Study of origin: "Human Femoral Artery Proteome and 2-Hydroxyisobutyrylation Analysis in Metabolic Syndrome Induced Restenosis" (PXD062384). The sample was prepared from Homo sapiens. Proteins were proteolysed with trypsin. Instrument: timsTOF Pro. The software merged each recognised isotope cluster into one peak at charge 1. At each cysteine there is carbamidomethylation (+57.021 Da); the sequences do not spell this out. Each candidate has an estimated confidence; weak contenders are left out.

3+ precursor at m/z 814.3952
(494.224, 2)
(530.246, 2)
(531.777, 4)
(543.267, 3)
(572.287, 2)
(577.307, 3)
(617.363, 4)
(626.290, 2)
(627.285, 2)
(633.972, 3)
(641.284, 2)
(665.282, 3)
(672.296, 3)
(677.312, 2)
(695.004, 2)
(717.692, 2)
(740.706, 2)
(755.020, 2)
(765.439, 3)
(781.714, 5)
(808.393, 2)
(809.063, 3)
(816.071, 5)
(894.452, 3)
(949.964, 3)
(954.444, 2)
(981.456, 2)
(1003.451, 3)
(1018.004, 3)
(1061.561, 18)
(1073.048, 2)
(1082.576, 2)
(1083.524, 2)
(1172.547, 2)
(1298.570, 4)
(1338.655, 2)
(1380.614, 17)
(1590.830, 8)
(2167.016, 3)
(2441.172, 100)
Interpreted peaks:
617.363,y5
1061.561,y9
949.964,y16^2+
543.267,b6
1003.451,b10
626.290,b12^2+ +TF
1380.614,b13 +E
1083.524,b20^2+
808.393,prec-H2O^3+
2441.172,prec
Top hit: VSGQ(+0.98)GLHEGHTFEPAEFIIDTR - 70%